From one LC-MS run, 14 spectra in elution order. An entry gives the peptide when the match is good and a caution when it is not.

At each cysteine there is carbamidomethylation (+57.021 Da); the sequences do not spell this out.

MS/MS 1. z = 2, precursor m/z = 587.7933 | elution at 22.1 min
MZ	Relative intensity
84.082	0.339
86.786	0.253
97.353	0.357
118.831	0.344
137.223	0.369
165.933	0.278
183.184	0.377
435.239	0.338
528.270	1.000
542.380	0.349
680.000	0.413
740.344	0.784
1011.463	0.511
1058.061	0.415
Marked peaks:
435.24,y3 +CKK
528.27,b4
740.34,b6 +PD
1011.46,b8-NH3
84.08,imm(K-NH3)
Sequences that fit:
#1 YRAHPDCKK - tentative

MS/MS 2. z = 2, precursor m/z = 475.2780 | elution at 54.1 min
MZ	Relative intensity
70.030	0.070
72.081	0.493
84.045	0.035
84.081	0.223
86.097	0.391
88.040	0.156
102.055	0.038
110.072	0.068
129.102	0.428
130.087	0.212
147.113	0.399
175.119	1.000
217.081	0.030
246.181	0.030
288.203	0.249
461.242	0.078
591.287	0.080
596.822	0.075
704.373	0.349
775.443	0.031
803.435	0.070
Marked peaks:
147.11,y1 +K
246.18,y2 +V
591.29,b5
704.37,b6 +L
803.44,b7 +V
129.10,y1-H2O
130.09,y1-NH3
775.44,a7
72.08,imm(V)
84.08,imm(K-NH3)
86.10,imm(L/I)
Sequences that fit:
#1 SSM(+15.99)LRLVK - leaning
#2 ERAYALVK - doubtful
Different peptides fit this precursor.

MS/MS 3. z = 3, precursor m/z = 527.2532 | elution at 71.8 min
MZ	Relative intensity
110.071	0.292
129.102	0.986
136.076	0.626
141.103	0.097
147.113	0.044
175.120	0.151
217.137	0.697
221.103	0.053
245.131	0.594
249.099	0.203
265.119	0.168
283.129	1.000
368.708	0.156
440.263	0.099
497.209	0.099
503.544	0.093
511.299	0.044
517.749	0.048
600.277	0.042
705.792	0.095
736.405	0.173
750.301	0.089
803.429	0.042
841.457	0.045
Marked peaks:
147.11,y1 +K
600.28,b7
129.10,y1-H2O
517.75,y9-NH3++
136.08,imm(Y)
Sequences that fit:
#1 QAAGNSADRQAEYAK - tentative

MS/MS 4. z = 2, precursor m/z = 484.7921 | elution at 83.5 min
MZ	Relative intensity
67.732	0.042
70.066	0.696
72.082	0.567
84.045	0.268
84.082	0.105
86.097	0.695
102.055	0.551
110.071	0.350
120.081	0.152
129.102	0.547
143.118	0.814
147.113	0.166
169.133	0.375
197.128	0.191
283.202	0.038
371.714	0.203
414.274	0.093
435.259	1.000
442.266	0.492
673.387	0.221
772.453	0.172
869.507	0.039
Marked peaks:
147.11,y1 +K
673.39,y6
772.45,y7 +V
869.51,y8 +P
435.26,y8++
197.13,b2 +VP
129.10,y1-H2O
169.13,a2
70.07,imm(P)
72.08,imm(V)
84.05,imm(Q-NH3)
84.08,imm(K-NH3)
86.10,imm(L/I)
Sequences that fit:
#1 VPVDQLVAK - fairly confident
PTMs: none; Precursor mass error: -0.6 ppm; Share of listed intensity explained: 65%; Species: Pseudomonas putida; Order not shown by the fragments: D4-A8

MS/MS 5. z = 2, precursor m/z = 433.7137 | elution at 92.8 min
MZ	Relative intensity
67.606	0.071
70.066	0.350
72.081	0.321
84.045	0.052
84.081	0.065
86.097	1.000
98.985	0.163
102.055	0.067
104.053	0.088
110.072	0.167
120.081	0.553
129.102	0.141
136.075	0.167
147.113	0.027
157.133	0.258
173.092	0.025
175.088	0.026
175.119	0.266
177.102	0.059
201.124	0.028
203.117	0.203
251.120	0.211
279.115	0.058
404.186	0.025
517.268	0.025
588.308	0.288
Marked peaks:
175.12,y1 +R
404.19,y4 +GGD
517.27,y5 +L
588.31,y6 +A
279.12,b2 +FM
251.12,a2
86.10,imm(L/I)
104.05,imm(M)
120.08,imm(F)
Sequences that fit:
#1 FMALGGDR - leaning

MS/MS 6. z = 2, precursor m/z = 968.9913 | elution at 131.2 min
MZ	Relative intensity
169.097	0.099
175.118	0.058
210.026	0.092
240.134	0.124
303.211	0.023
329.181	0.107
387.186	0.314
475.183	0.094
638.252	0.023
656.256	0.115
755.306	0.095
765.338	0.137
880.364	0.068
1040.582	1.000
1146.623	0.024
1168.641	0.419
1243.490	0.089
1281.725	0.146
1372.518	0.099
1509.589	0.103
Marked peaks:
175.12,y1 +R
303.21,y2 +K
1040.58,y9
1168.64,y10 +Q
1281.73,y11 +I
656.26,b5
475.18,b4-H2O
880.36,b7-NH3
329.18,AEK internal
Sequences that fit:
#1 EFTDYIQPNVQVAEKR - fairly confident
PTMs: none; Precursor mass error: -0.5 ppm; Share of listed intensity explained: 63%; Species: Pseudomonas putida; Order not shown by the fragments: E1-Y5, P8-E14

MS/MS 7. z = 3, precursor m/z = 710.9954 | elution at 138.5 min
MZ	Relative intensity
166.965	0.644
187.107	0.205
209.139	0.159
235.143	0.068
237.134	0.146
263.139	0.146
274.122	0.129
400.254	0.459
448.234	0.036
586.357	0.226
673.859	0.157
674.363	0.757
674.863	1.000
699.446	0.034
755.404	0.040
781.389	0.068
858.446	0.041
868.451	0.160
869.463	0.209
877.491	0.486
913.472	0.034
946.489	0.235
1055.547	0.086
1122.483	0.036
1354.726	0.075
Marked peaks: none made
Sequences that fit: no reliable match

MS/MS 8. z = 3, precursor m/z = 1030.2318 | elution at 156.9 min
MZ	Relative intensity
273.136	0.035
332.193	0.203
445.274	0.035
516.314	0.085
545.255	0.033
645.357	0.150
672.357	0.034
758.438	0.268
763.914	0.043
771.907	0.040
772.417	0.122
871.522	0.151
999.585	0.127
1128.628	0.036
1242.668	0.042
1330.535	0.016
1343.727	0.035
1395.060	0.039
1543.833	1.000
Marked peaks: none made
Sequences that fit: unknown

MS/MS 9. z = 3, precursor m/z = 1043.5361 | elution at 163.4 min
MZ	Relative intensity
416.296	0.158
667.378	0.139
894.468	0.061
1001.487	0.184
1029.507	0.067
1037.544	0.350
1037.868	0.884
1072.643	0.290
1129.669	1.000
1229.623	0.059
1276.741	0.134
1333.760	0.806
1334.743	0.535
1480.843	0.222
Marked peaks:
416.30,y3 +LKR
1072.64,y10
1129.67,y11 +G
1276.74,y12 +F
1333.76,y13 +G
667.38,y13++
1480.84,y14 +F
1229.62,b11
1037.54,precursor-H2O+++
1037.87,precursor-NH3+++
Sequences that fit:
#1 QTEENAKIDTVMSNSFGFGGTNATLVLKR - fairly confident
PTMs: none; Precursor mass error: +8.2 ppm; Share of listed intensity explained: 83%; Order not shown by the fragments: Q1-V11, M12-S15, G20-V26, L27-R29

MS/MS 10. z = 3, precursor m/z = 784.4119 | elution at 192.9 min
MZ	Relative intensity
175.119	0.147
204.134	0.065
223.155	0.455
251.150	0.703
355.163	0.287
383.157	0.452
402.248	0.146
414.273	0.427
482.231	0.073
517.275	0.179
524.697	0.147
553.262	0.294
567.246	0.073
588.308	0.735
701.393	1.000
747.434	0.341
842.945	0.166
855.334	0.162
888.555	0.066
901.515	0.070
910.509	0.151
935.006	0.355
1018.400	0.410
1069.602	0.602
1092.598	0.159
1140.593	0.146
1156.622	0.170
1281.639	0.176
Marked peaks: none made
Sequences that fit: no peptide assigned

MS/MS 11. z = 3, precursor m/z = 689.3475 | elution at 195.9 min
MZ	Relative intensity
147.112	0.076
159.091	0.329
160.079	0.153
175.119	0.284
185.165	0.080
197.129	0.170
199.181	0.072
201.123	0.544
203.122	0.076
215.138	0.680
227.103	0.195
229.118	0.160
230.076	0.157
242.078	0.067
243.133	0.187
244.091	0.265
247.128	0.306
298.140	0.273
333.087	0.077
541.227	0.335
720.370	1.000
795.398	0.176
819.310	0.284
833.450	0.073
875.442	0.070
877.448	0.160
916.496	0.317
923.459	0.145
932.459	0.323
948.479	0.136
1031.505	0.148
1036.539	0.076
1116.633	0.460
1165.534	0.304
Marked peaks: none made
Sequences that fit: none found

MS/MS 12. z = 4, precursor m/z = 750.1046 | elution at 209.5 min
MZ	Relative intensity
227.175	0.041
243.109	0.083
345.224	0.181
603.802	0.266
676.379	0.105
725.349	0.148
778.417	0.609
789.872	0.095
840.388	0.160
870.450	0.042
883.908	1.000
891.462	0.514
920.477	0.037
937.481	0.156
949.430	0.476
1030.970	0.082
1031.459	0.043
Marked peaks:
345.22,y3 +GIR
603.80,y9++
725.35,y11++ +QD
789.87,y12++ +E
840.39,y13++ +T
883.91,y14++ +S
949.43,y15++ +M
1030.97,y16++ +Y
676.38,b6
937.48,b8 +FN
920.48,b8-NH3
227.18,IL internal
Sequences that fit:
#1 QHPSILFNYMSTEQDWQEFRDGIR - fairly confident
PTMs: none; Precursor mass error: +0.6 ppm; Share of listed intensity explained: 68%; Species: Pseudomonas putida; Order not shown by the fragments: Q1-L6, F7-N8, Q14-D15, W16-D21, G22-R24

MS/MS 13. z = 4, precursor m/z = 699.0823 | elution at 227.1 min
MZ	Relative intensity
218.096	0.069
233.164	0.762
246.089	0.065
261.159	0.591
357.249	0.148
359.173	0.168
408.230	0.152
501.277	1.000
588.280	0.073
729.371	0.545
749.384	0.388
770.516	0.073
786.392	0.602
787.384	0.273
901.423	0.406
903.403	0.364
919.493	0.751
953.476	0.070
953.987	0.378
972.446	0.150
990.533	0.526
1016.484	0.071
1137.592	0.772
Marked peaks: none made
Sequences that fit: no confident match

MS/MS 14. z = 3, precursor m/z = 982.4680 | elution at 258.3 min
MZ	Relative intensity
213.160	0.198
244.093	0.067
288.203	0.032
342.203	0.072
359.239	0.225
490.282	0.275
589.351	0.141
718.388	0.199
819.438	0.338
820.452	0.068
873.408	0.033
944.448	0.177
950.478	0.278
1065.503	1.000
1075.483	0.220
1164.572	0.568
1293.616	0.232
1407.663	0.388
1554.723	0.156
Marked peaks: none made
Sequences that fit: none found

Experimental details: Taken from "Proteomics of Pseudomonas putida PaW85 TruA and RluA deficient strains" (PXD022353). Taxonomy: Pseudomonas putida KT2440. Protein digestion was performed with trypsin. Acquisition was done on LTQ Orbitrap XL.